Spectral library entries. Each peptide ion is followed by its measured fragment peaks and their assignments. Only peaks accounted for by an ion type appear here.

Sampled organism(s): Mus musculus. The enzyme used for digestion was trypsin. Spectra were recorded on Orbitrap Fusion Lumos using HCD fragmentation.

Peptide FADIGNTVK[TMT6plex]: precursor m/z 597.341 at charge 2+
120.081:66 [imm(F)]
183.113:3 [internal TV-H2O]
191.118:32 [a2]
201.123:30 [internal TV]
216.098:3 [internal NT]
219.113:33 [b2]
229.118:5 [internal DI]
230.170:27 [intact tag]
255.109:4 [internal GNT-H2O]
273.119:4 [internal GNT]
334.140:77 [b3]
376.276:81 [y1]
475.344:50 [y2]
558.381:5 [y3-H2O]
576.392:39 [y3]
672.424:3 [y4-H2O]
673.407:8 [y4-NH3]
690.434:30 [y4]
729.445:10 [y5-H2O]
730.429:22 [y5-NH3]
747.455:100 [y5]
860.539:12 [y6]
958.538:3 [y7-NH3]
975.565:9 [y7]
Est. probability: 99%

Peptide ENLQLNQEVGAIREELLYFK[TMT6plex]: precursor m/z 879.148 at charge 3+
226.082:33 [b2-H2O]
230.170:26 [intact tag]
242.150:19 [internal LQ]
244.093:41 [b2]
339.166:36 [b3-H2O]
356.193:14 [internal NLQ]
357.177:16 [b3]
376.276:32 [y1]
467.225:12 [b4-H2O]
485.236:8 [b4]
523.344:42 [y2]
663.885:11 [y8(2+)]
686.407:45 [y3]
720.427:9 [y9(2+)]
784.455:50 [y11(2+)]
799.491:24 [y4]
833.990:50 [y12(2+)]
898.511:33 [y13(2+)]
912.575:16 [y5]
954.027:15 [y14-NH3(2+)]
962.540:44 [y14(2+)]
1011.048:23 [y15-NH3(2+)]
1019.561:100 [y15(2+)]
1067.589:9 [y16-NH3(2+)]
1076.103:86 [y16(2+)]
1131.619:19 [y17-NH3(2+)]
1140.133:33 [y17(2+)]
1170.658:12 [y7]
1196.675:10 [y18(2+)]
1309.731:11 [y8-NH3]
1550.876:8 [y11-NH3]
Est. probability: 99%

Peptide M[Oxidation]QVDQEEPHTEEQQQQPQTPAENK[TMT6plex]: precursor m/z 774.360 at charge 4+
169.097:5 [internal PA]
198.124:5 [internal QP-CO]
212.103:8 [b2-CH4SO]
226.118:21 [internal QP]
230.170:10 [intact tag]
239.114:5 [internal HT]
257.124:6 [internal QQ]
259.075:6 [b2-NH3]
276.101:20 [b2]
309.156:4 [internal PQT-H2O]
327.166:19 [internal PQT]
375.170:16 [b3]
376.276:11 [y1]
394.229:20 [y5(2+)]
490.197:5 [b4]
490.319:22 [y2]
557.309:5 [y8(2+)]
594.252:4 [internal PHTEE]
601.350:4 [y3-H2O]
619.361:22 [y3]
690.398:21 [y4]
722.310:6 [internal PHTEEQ]
735.297:4 [b12(2+)]
787.451:100 [y5]
799.325:8 [b13(2+)]
888.498:23 [y6]
1095.598:6 [y8-H2O]
1113.609:21 [y8]
Est. probability: 99%

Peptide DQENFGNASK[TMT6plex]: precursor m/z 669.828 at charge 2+
226.082:17 [b2-H2O]
227.066:18 [b2-NH3]
230.170:81 [intact tag]
244.093:63 [b2]
376.276:100 [y1]
463.308:74 [y2]
534.345:47 [y3]
648.388:36 [y4]
705.409:97 [y5]
852.477:40 [y6]
966.519:17 [y7]
Est. probability: 99%

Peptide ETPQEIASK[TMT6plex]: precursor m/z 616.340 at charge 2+
198.124:10 [internal PQ-CO]
203.102:3 [a2]
213.087:3 [b2-H2O]
226.118:47 [internal PQ]
230.113:2 [internal QE-CO]
230.170:10 [intact tag]
240.098:2 [internal QE-H2O]
258.108:6 [internal QE]
310.140:3 [b3-H2O]
327.166:7 [internal TPQ]
355.161:48 [internal PQE]
371.193:3 [internal QEI]
376.276:19 [y1]
438.198:2 [b4-H2O]
443.763:8 [y6-H2O(2+)]
463.308:50 [y2]
468.245:8 [internal PQEI]
492.782:5 [y7-NH3(2+)]
501.295:5 [y7(2+)]
516.334:3 [y3-H2O]
534.345:100 [y3]
567.240:3 [b5-H2O]
647.429:56 [y4]
758.461:10 [y5-H2O]
776.471:61 [y5]
887.502:16 [y6-NH3]
904.529:11 [y6]
1001.581:7 [y7]
Est. probability: 99%